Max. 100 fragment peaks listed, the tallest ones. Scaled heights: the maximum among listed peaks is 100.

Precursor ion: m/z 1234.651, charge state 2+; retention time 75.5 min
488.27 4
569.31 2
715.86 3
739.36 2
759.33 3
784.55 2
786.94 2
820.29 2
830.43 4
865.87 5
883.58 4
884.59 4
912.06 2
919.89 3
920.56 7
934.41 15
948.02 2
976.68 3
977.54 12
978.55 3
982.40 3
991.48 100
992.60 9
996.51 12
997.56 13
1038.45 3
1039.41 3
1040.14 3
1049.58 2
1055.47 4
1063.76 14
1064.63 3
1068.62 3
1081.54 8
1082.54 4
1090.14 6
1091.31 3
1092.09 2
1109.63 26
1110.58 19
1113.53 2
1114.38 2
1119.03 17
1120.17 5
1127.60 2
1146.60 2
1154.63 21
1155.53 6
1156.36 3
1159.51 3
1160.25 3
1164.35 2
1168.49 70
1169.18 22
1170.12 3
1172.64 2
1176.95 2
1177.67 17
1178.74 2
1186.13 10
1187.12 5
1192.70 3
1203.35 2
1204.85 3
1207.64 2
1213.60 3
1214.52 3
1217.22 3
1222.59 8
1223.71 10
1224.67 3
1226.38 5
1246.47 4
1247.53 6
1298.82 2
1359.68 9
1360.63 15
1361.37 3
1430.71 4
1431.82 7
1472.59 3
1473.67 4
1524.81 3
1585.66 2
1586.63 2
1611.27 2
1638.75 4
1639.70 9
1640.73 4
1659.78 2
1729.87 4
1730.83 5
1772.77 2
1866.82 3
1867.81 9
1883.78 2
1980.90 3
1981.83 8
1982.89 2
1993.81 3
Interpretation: (+229.16)-IPEQSVLLLHAC(+125.05)AHNPTGVD, 0.99
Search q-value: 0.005 | Protein's organism: Mus musculus
Identified fragments:
488.27	y5
569.31	b3
739.36	y7
883.58	b6
934.41	b14^2
991.48	b15^2
996.51	b7
1038.45	y9
1063.76	y19^2
1081.54	a8
1109.63	b8
1110.58	b8+i
1119.03	b18^2
1168.49	b19^2
1222.59	b9
1246.47	y11
1359.68	b10 or y12
1430.71	b11
1472.59	y13
1473.67	y13+i
1585.66	y14
1586.63	y14+i
1729.87	b13
1730.83	b13+i
1866.82	b14
1980.90	b15

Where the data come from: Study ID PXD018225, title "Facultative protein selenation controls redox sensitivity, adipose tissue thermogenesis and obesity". The sample under study is from Mus musculus. Cleaved with trypsin. Setup: LTQ Orbitrap Velos, CID. Fragment masses are of low resolution, good to about 0.5 m/z.